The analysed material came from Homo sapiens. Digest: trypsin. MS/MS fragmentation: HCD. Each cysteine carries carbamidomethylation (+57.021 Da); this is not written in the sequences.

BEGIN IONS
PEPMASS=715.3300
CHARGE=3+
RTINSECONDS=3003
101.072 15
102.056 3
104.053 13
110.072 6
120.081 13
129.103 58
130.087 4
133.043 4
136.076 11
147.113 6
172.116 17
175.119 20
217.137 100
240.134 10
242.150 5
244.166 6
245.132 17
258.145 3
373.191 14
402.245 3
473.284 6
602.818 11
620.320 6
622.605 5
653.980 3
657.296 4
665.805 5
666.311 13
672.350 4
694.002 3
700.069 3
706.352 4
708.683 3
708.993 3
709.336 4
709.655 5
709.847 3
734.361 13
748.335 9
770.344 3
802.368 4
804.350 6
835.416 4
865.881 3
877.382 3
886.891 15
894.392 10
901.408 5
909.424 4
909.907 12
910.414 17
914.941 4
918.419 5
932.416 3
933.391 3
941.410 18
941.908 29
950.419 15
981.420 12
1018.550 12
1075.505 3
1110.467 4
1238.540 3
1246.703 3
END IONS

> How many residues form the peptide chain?
17 residues.

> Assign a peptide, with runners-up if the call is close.
1. MIQFEKEQESCNM(ox)ANIR	90%

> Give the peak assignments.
[(175.119, "y1"), (402.245, "y3"), (473.284, "y4"), (620.320, "y5"), (734.361, "y6"), (894.392, "y7"), (981.420, "y8"), (1110.467, "y9"), (748.335, "y12++"), (950.419, "y15++"), (245.132, "b2"), (373.191, "b3"), (804.350, "y13-NH3++"), (918.419, "y15-CH4SO++"), (941.410, "y15-H2O++"), (941.908, "y15-NH3++"), (217.137, "a2"), (709.655, "parent-NH3+++"), (240.134, "EK-H2O internal"), (242.150, "IQ internal"), (258.145, "EK internal"), (101.072, "Imm-Q"), (102.056, "Imm-E"), (104.053, "Imm-M"), (120.081, "Imm-F"), (133.043, "Imm-C(cam)")]